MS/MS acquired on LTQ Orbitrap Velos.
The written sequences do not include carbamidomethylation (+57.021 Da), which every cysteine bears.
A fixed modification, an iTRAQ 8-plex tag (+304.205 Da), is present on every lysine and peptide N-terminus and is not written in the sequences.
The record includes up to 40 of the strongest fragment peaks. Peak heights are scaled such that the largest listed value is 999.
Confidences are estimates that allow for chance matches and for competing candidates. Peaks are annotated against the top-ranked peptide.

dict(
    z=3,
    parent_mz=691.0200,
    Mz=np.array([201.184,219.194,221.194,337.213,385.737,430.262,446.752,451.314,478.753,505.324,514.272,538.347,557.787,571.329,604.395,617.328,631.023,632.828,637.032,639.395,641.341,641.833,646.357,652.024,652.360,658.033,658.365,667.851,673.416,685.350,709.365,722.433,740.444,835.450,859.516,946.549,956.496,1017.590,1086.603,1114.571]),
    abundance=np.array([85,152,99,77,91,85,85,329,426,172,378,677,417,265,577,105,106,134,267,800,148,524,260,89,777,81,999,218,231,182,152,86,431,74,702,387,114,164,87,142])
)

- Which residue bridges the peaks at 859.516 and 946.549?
  The separation is 87.033, consistent with serine (S) at residue mass 87.032.

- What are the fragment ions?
  parent-H3PO4^3+ 658.365, y3 639.395, b6 859.516, y2 538.347, b3 604.395, y10-H3PO4^2+ 641.833, y4 740.444, y6-H3PO4^2+ 478.753, y8-H3PO4^2+ 557.787, b7 946.549, y7-H3PO4^2+ 514.272, y1 451.314, b4-H2O 673.416, parent-NH3^3+ 685.350, b2 505.324, b8 1017.590, y8-H3PO4 1114.571, y6-H3PO4 956.496, b9-H3PO4 1086.603, y4-H2O 722.433

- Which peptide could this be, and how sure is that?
  * SIVSPASAS(+79.97)M(+15.99)TTSK (prob. 98%)

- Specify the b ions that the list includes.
  b2, b3, b6, b7 and b8.

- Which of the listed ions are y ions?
  y1, y2, y3 and y4.

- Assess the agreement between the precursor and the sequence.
  theoretical_mz=691.0249; error=-7.1 ppm.